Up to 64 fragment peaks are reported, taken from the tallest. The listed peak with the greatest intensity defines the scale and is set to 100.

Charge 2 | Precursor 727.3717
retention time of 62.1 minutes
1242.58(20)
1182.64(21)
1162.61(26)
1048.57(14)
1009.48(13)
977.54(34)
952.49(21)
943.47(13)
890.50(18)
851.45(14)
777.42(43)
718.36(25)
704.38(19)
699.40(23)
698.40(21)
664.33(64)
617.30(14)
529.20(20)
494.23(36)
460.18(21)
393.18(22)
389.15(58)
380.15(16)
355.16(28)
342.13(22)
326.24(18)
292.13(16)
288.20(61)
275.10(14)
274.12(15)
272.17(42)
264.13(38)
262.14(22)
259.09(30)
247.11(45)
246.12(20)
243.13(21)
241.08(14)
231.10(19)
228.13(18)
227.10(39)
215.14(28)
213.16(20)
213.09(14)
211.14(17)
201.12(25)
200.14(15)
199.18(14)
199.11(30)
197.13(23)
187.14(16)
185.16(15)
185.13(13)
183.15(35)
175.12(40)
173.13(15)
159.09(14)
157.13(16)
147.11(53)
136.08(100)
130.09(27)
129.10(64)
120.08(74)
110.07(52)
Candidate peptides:
#1 QYNASLIGLTMDK	0.99
Chemical formula: C63H104N16O21S
Cleavages seen: 10 of 12
Order not shown by the fragments: Q1-Y2, G8-L9
Assignments:
129.10: y1-H2O
130.09: y1-NH3
136.08: Imm-Y
147.11: y1
262.14: y2
264.13: a2
274.12: b2-H2O
275.10: b2-NH3
292.13: b2
389.15: b3-NH3
393.18: y3
460.18: b4-NH3
494.23: y4
664.33: y6
718.36: p-H2O^2
777.42: y7
890.50: y8
977.54: y9
1048.57: y10
1162.61: y11

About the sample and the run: The digesting enzyme was trypsin. Peptides were fragmented with HCD and the spectra were recorded on Orbitrap Exploris 480.